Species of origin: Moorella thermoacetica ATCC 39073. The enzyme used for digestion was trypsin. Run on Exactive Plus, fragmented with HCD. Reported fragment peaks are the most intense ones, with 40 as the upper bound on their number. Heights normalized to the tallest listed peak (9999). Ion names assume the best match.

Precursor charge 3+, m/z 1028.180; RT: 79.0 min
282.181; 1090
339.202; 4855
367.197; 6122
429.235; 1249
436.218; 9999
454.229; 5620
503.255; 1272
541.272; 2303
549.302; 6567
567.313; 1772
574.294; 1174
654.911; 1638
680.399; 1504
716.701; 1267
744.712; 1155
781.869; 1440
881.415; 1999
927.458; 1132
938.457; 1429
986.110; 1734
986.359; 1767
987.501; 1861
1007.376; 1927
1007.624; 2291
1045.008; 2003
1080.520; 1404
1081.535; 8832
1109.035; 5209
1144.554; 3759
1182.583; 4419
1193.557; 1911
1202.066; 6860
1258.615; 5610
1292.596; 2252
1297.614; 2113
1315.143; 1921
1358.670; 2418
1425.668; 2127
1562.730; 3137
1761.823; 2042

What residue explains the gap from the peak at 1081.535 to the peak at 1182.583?
Observed difference: 101.048. Matching residue: threonine (T). Residue mass: 101.048.

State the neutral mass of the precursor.
3081.518 Da, which is the difference m/z − 1.00728 multiplied by 3.

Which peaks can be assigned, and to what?
y4+ 503.26 | y5+ 574.29 | y8+ 927.46 | y10+ 1081.54 | y10++ 541.27 | y11+ 1182.58 | y12+ 1297.61 | y13+ 1425.67 | y14+ 1562.73 | y14++ 781.87 | y16+ 1761.82 | y16++ 881.42 | y18++ 987.50 | y19++ 1045.01 | y20++ 1080.52 | y21++ 1109.04 | y22++ 1144.55 | y23++ 1202.07 | y24++ 1258.62 | y25++ 1315.14 | y26++ 1358.67 | b4+ 367.20 | b5+ 454.23 | b6+ 567.31 | b7+ 680.40 | y23-NH3++ 1193.56 | b5-H2O+ 436.22 | b6-H2O+ 549.30 | a4+ 339.20 | int. SLLD 429.24

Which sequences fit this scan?
- (-17.03)-QAALSLLDAGADVIAQHQDTPGPQQAAQER (0.99)